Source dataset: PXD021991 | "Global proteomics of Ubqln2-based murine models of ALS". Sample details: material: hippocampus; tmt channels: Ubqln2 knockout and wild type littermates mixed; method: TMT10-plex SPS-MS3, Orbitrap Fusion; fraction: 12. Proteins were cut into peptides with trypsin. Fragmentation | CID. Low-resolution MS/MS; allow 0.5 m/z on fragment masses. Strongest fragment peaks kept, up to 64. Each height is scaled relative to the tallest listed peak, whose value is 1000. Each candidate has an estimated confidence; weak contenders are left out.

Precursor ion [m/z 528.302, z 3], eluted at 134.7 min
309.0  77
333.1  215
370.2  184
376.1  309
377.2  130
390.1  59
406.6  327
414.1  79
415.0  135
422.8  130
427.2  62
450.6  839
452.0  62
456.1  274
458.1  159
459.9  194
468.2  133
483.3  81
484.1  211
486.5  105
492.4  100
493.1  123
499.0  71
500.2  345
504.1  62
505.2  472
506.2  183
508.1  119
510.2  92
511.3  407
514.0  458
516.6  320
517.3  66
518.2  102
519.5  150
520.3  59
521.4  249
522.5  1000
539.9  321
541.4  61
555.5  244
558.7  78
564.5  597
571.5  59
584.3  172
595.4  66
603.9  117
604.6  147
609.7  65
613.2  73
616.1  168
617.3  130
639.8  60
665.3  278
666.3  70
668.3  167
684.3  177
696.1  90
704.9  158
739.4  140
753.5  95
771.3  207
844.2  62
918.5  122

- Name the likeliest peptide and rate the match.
  [TMT6plex]-ELVLSFC[Carbamidomethyl]EK[TMT6plex] (99%)

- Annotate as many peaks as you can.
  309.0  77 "?"
333.1  215 "y3++"
370.2  184 "?"
376.1  309 "y1"
377.2  130 "?"
390.1  59 "?"
406.6  327 "y4++"
414.1  79 "?"
415.0  135 "?"
422.8  130 "?"
427.2  62 "?"
450.6  839 "y5++ or b6-H2O++"
452.0  62 "?"
456.1  274 "?"
458.1  159 "?"
459.9  194 "b6++"
468.2  133 "?"
483.3  81 "?"
484.1  211 "?"
486.5  105 "?"
492.4  100 "?"
493.1  123 "?"
499.0  71 "?"
500.2  345 "?"
504.1  62 "?"
505.2  472 "y2"
506.2  183 "y2 13C"
508.1  119 "?"
510.2  92 "?"
511.3  407 "?"
514.0  458 "?"
516.6  320 "?"
517.3  66 "?"
518.2  102 "?"
519.5  150 "?"
520.3  59 "?"
521.4  249 "?"
522.5  1000 "p-H2O+++"
539.9  321 "b7++"
541.4  61 "?"
555.5  244 "?"
558.7  78 "?"
564.5  597 "?"
571.5  59 "?"
584.3  172 "?"
595.4  66 "b8-H2O++"
603.9  117 "?"
604.6  147 "?"
609.7  65 "?"
613.2  73 "y8++"
616.1  168 "?"
617.3  130 "?"
639.8  60 "?"
665.3  278 "y3"
666.3  70 "y3 13C"
668.3  167 "?"
684.3  177 "b4"
696.1  90 "?"
704.9  158 "?"
739.4  140 "?"
753.5  95 "?"
771.3  207 "b5"
844.2  62 "?"
918.5  122 "b6"

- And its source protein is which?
  BRCA2 and CDKN1A-interacting protein (Bccip, Q9CWI3, Mus musculus), residues 149 to 157.

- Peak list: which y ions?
  y1, y2, y3, y4 and y8.

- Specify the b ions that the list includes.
  b4, b5, b6 and b7.